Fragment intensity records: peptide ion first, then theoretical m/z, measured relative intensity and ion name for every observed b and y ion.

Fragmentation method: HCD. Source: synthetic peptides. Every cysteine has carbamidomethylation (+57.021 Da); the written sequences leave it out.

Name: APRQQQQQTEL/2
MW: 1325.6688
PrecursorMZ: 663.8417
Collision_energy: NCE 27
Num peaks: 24
132.102 3 y(1)
169.097 2 b(2)
261.145 12 y(2)
325.198 13 b(3)
355.191 3 b(6)^2
362.192 27 y(3)
419.220 17 b(7)^2
453.257 9 b(4)
483.249 49 b(8)^2
490.251 15 y(4)
533.773 62 b(9)^2
581.315 28 b(5)
598.294 100 b(10)^2
618.309 9 y(5)
628.323 10 y(10)^2
709.374 54 b(6)
746.368 3 y(6)
837.433 62 b(7)
874.427 2 y(7)
965.491 77 b(8)
1002.485 2 y(8)
1066.539 34 b(9)
1158.586 4 y(9)
1195.581 7 b(10)

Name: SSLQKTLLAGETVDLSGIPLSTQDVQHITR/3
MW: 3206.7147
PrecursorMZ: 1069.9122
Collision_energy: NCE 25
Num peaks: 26
175.119 5 y(1)
389.251 6 y(3)
416.214 4 b(4)
526.310 7 y(4)
592.805 7 y(10)^2
615.340 7 b(12)^2
697.873 69 y(12)^2
722.388 21 b(14)^2
753.437 6 y(6)
754.415 6 y(13)^2
758.441 5 b(7)
778.930 6 b(15)^2
850.957 9 b(17)^2
868.464 9 y(7)
871.525 10 b(8)
942.562 11 b(9)
1097.570 13 y(9)
1128.626 6 b(11)
1169.106 6 y(22)^2
1184.602 11 y(10)
1394.739 100 y(12)
1396.761 23 y(26)^2
1443.769 4 b(14)
1564.844 4 y(14)
1651.876 5 y(15)
1813.991 12 b(18)

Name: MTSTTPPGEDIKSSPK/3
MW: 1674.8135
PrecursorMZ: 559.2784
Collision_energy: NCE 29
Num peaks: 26
147.113 1 y(1)
233.095 9 b(2)
244.166 3 y(2)
273.666 1 y(5)^2
320.127 1 b(3)
330.208 3 y(6)^2
331.198 1 y(3)
387.721 1 y(7)^2
418.230 2 y(4)
421.175 1 b(4)
480.753 1 y(9)^2
522.223 1 b(5)
529.280 11 y(10)^2
546.325 2 y(5)
577.806 100 y(11)^2
628.330 10 y(12)^2
659.409 1 y(6)
678.854 1 y(13)^2
722.370 7 y(14)^2
772.894 3 y(15)^2
774.436 1 y(7)
903.478 1 y(8)
960.500 2 y(9)
1057.552 10 y(10)
1154.605 10 y(11)
1255.653 1 y(12)

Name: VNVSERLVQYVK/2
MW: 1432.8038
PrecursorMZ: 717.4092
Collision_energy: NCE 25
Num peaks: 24
147.113 74 y(1)
214.119 41 b(2)
246.181 53 y(2)
313.187 12 b(3)
409.245 46 y(3)
513.291 82 b(9)^2
529.262 4 b(5)
537.303 27 y(4)
561.319 10 y(9)^2
594.822 100 b(10)^2
610.854 19 y(10)^2
636.372 4 y(5)
644.356 19 b(11)^2
667.875 23 y(11)^2
685.363 19 b(6)
798.447 15 b(7)
897.515 45 b(8)
905.557 10 y(7)
1025.574 84 b(9)
1034.599 4 y(8)
1121.631 15 y(9)
1188.637 87 b(10)
1220.700 9 y(10)
1287.706 79 b(11)

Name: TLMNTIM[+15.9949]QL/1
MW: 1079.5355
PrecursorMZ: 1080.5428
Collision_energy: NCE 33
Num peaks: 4
215.139 52 b(2)
407.196 100 y(3)
460.222 26 b(4)
561.270 29 b(5)

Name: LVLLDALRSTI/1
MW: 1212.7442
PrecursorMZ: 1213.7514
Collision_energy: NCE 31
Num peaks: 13
213.160 5 b(2)
326.244 13 b(3)
476.283 7 y(4)
554.355 4 b(5)
589.367 4 y(5)
625.392 12 b(6)
660.404 100 y(6)
738.476 4 b(7)
775.431 4 y(7)
894.577 20 b(8)
981.609 6 b(9)
1082.657 6 b(10)
1100.667 53 y(10)

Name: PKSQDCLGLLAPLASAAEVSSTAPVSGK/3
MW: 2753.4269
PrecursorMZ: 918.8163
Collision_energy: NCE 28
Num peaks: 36
147.113 5 y(1)
204.134 8 y(2)
226.155 7 b(2)
291.166 30 y(3)
487.287 100 y(5)
500.250 7 b(9)^2
556.273 7 b(5)
556.792 4 b(10)^2
558.325 25 y(6)
592.311 6 b(11)^2
640.837 5 b(12)^2
659.372 15 y(7)
697.379 6 b(13)^2
716.303 3 b(6)
732.898 5 b(14)^2
746.404 29 y(8)
776.414 5 b(15)^2
786.417 10 y(17)^2
829.387 8 b(7)
833.436 69 y(9)
847.451 5 b(17)^2
886.409 13 b(8)
911.972 6 b(18)^2
932.505 34 y(10)
999.493 25 b(9)
1061.547 34 y(11)
1112.577 22 b(10)
1132.584 40 y(12)
1134.581 6 b(23)^2
1183.614 67 b(11)
1203.622 13 y(13)
1290.654 24 y(14)
1361.691 12 y(15)
1393.751 5 b(13)
1464.788 3 b(14)
1571.828 11 y(17)

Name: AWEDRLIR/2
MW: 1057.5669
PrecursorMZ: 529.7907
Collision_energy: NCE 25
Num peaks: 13
175.119 52 y(1)
258.124 24 b(2)
279.198 100 y(4)^2
288.203 2 y(2)
336.711 46 y(5)^2
401.233 2 y(6)^2
401.287 5 y(3)
494.272 2 y(7)^2
557.388 10 y(4)
658.294 3 b(5)
672.415 1 y(5)
771.378 7 b(6)
884.462 43 b(7)

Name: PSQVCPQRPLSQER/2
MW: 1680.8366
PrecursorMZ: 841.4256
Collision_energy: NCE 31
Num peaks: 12
175.119 100 y(1)
304.162 8 y(2)
313.151 48 b(3)
412.219 28 b(4)
555.804 11 y(9)^2
572.250 21 b(5)
635.820 9 y(10)^2
685.354 8 y(11)^2
729.389 64 y(6)
754.370 8 b(13)^2
953.462 30 b(8)
1507.732 35 b(13)

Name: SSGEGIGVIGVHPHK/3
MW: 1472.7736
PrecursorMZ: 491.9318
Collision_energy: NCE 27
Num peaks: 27
147.113 9 y(1)
175.071 44 b(2)
191.116 2 y(3)^2
232.093 4 b(3)
259.645 2 y(4)^2
284.172 5 y(2)
337.690 4 y(6)^2
361.135 7 b(4)
381.224 28 y(3)
394.232 16 y(7)^2
418.157 2 b(5)
443.767 3 y(8)^2
472.277 44 y(9)^2
518.283 11 y(4)
528.819 10 y(10)^2
531.241 2 b(6)
557.330 63 y(11)^2
588.262 3 b(7)
617.352 6 y(5)
621.851 17 y(12)^2
650.362 100 y(13)^2
674.373 43 y(6)
687.331 5 b(8)
693.878 20 y(14)^2
787.457 38 y(7)
886.526 5 y(8)
943.547 26 y(9)